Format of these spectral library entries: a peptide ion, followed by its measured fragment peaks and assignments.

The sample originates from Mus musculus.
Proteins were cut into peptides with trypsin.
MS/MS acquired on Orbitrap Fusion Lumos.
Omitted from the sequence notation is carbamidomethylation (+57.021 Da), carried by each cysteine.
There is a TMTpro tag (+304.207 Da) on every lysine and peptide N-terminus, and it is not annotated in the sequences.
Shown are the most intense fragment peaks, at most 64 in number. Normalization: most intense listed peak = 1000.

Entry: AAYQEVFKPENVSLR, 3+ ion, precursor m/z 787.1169
110.071 : 156
115.912 : 70
120.082 : 126 "imm F"
125.304 : 71
136.077 : 69 "imm Y"
167.427 : 75
175.120 : 230 "y1"
187.930 : 81
230.170 : 383
233.181 : 74
305.216 : 286 "cleaved tag"
376.254 : 538 "b1"
388.290 : 151
419.296 : 90 "a2"
447.289 : 623 "b2"
451.323 : 284
473.283 : 92
475.322 : 121
491.289 : 86
580.374 : 73
588.344 : 155 "y5"
589.366 : 230
610.356 : 157 "b3"
646.398 : 211
673.396 : 247
674.390 : 1000
738.415 : 147 "b4"
744.714 : 93
759.481 : 301
769.438 : 89
814.445 : 464 "y7"
861.464 : 123
867.462 : 159 "b5"
1102.608 : 145
1103.128 : 83
1246.765 : 83 "y8"
1341.700 : 82
1417.804 : 127
1418.795 : 172
Probability correct: 99%

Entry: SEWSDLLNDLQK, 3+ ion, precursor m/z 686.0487
100.219 : 107
123.586 : 113
140.789 : 126
159.092 : 202 "imm W"
297.881 : 121
305.219 : 172
451.323 : 427 "y1"
521.292 : 283 "b2"
562.350 : 194 "y2-NH3"
579.384 : 309 "y2"
679.378 : 138 "a3"
692.456 : 149 "y3"
845.129 : 113
909.432 : 1000 "b5"
1022.508 : 213 "b6"
1350.527 : 149
1879.980 : 129
Probability correct: 99%

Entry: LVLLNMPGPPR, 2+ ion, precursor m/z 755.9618
101.072 : 111
102.056 : 215
103.314 : 63
108.377 : 77
110.072 : 501
112.088 : 103 "imm R-NH3"
120.082 : 329
136.077 : 148
159.092 : 979
175.120 : 188 "y1"
209.105 : 107
229.120 : 123
230.172 : 215
305.217 : 186 "cleaved tag"
315.644 : 140
323.227 : 93
352.199 : 207 "y3-NH3"
377.821 : 74
378.144 : 112
390.307 : 121 "a1"
418.301 : 240 "b1"
419.261 : 224
422.184 : 118
451.322 : 160
488.262 : 71
493.221 : 244
506.275 : 174 "y5-NH3"
517.370 : 143 "b2"
523.299 : 171 "y5"
538.333 : 108
566.329 : 404
613.252 : 140
630.280 : 458
630.458 : 174 "b3"
647.368 : 90
651.311 : 74
667.375 : 145
694.368 : 99
695.370 : 602
743.535 : 106 "b4"
748.020 : 77
759.320 : 366
766.412 : 328
768.399 : 84 "y7"
835.426 : 224
853.446 : 281
857.585 : 90 "b5"
869.386 : 82
870.366 : 147
881.476 : 116 "y8"
887.373 : 419
994.550 : 152 "y9"
1000.470 : 246
1081.564 : 442
1093.621 : 268 "y10"
1186.547 : 113
1281.775 : 80
1301.591 : 121
1338.765 : 138
1349.765 : 359
1350.788 : 94
1354.787 : 612
1355.796 : 1000
1369.053 : 76
Probability correct: 99%

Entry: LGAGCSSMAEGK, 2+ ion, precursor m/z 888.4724
103.310 : 353
165.095 : 333
174.214 : 287
230.171 : 1000
231.895 : 282
235.705 : 305
305.217 : 897 "cleaved tag"
380.541 : 326
390.305 : 548 "a1"
418.301 : 915 "b1"
475.322 : 714 "b2"
508.346 : 884 "y2"
546.362 : 557 "b3"
637.395 : 450 "y3"
672.632 : 311
708.418 : 704 "y4"
735.415 : 450 "a5"
763.428 : 371 "b5"
926.499 : 408 "y6"
937.464 : 479 "b7"
1068.528 : 678 "b8"
1268.598 : 602 "b10"
1614.785 : 512
1619.799 : 650
1620.833 : 827
1740.061 : 370
Probability correct: 99%

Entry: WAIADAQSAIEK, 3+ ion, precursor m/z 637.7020
100.206 : 42
101.071 : 141 "imm Q"
117.153 : 40
117.412 : 37
120.082 : 120
136.077 : 125
157.135 : 90
159.077 : 127 "internal SA"
175.120 : 69
187.072 : 161 "internal AD"
189.280 : 36
198.089 : 145
200.104 : 84 "internal AQ"
204.007 : 41
227.175 : 46
230.172 : 179
252.099 : 68
269.125 : 101
300.157 : 80 "internal IAD"
305.217 : 129 "cleaved tag"
324.217 : 58
338.212 : 58
373.731 : 75
431.246 : 52
451.321 : 487 "y1"
491.213 : 50
491.294 : 281 "b1"
561.333 : 45
562.334 : 1000 "b2"
565.306 : 97
574.308 : 49
580.364 : 630 "y2"
647.425 : 67 "a3"
654.322 : 47
675.417 : 576 "b3"
693.451 : 233 "y3"
746.448 : 227 "b4"
747.467 : 53
764.484 : 147 "y4"
768.408 : 52
851.518 : 120 "y5"
861.481 : 620 "b5"
932.522 : 236 "b6"
1117.591 : 59
1118.587 : 84
Probability correct: 99%